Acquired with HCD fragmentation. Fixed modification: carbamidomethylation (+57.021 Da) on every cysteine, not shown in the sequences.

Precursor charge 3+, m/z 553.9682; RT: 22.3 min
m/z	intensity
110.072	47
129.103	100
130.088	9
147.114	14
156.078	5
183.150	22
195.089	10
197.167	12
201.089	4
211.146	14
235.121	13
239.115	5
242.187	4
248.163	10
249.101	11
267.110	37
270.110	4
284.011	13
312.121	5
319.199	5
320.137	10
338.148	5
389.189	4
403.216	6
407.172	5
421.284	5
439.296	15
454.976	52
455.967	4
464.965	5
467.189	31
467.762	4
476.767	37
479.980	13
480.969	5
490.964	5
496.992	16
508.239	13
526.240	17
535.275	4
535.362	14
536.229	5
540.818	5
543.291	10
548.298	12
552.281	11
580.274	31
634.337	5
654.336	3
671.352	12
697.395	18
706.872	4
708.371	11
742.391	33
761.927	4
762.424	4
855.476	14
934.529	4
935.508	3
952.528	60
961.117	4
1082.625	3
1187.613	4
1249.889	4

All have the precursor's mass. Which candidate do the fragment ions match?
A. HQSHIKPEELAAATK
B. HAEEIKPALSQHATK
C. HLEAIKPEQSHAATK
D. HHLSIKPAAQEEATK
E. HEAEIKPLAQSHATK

Final answer: E, HEAEIKPLAQSHATK.

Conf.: firm, 99%
Ion assignments:
- imm. H, 110.07
- y1-H2O, 129.10
- y1-NH3, 130.09
- y1, 147.11
- internal PL-CO, 183.15
- internal EA, 201.09
- internal PL, 211.15
- a2, 239.12
- internal IK, 242.19
- y2, 248.16
- b2-H2O, 249.10
- b2, 267.11
- y3, 319.20
- b3-H2O, 320.14
- b3, 338.15
- b7++, 403.22
- b4, 467.19
- y9-H2O++, 467.76
- y9++, 476.77
- y10++, 540.82
- y5, 543.29
- prec-NH3+++, 548.30
- a5, 552.28
- b5, 580.27
- internal PLAQSH, 634.34
- y6, 671.35
- y13++, 697.40
- b13++, 706.87
- b6, 708.37
- y7, 742.39
- y14++, 761.93
- y14++ iso1, 762.42
- y8, 855.48
- y9-NH3, 935.51
- y9, 952.53
- b11-NH3, 1187.61